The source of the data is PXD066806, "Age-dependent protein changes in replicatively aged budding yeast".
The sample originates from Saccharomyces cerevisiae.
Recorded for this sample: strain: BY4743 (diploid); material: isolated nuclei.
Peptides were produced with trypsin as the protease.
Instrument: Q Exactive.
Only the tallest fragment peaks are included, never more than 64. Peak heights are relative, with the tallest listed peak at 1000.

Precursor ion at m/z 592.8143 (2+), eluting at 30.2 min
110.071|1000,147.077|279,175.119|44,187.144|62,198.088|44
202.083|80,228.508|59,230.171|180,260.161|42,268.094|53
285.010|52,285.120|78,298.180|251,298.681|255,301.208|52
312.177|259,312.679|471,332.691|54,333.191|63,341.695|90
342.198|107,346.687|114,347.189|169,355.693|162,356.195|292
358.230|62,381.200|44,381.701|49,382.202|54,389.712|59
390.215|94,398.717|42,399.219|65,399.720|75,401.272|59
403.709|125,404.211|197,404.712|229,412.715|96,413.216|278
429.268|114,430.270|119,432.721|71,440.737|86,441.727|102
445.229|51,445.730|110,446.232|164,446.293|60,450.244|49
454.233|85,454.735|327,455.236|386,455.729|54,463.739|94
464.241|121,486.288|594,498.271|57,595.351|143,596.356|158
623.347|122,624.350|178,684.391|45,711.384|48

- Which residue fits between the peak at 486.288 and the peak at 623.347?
  With a residue mass of 137.059, histidine (H) matches the gap of 137.059.

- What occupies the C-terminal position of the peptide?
  Q, glutamine.

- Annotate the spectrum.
  147.077 y1 +Q | 260.161 y2 +L | 301.208 b1 +[TMT6plex]-A | 358.230 b2 +G | 429.268 b3 +A | 486.288 b4 +G | 623.347 b5 +H | 312.177 b5^2 | 355.693 b6^2 +S | 412.715 b7^2 +N | 346.687 b6-18^2 | 403.709 b7-18^2 | 454.233 b8-18^2 | 401.272 a3 | 595.351 a5 | 110.071 imm H | 230.171 tag ion

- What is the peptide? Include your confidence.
  [TMT6plex]-AGAGHSNTLQ
Assignment confidence: 99%

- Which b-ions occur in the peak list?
  b1, b2, b3, b4, b5, b6 and b7.

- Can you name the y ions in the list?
  y1 and y2.